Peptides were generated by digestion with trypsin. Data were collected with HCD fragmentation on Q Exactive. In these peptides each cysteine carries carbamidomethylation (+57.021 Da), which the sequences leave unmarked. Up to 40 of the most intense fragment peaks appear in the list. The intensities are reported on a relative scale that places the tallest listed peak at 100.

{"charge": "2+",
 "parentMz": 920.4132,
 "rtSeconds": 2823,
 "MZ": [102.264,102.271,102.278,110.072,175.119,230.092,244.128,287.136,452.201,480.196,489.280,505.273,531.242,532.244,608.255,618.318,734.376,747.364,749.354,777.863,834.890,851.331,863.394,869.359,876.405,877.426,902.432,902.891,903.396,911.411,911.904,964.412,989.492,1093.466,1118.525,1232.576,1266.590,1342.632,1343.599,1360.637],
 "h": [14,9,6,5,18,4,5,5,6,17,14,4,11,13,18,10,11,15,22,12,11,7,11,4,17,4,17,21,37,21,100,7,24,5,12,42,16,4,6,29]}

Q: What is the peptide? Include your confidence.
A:
1) NGNGHQNEIEEETNVR, 0.99

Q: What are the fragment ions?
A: immonium H = 110.072, y(1) = 175.119, a(5) = 452.201, b(5) = 480.196, y(4) = 489.280, b(6) = 608.255, y(5) = 618.318, y(6) = 747.364, y(12)²⁺ = 749.354, y(13)²⁺ = 777.863, y(14)²⁺ = 834.890, b(8) = 851.331, y(15)²⁺ = 863.394, y(7) = 876.405, p-H2O²⁺ = 911.411, p-NH3²⁺ = 911.904, y(8) = 989.492, b(10) = 1093.466, y(9) = 1118.525, y(10) = 1232.576, y(11)-H2O = 1342.632, y(11)-NH3 = 1343.599, y(11) = 1360.637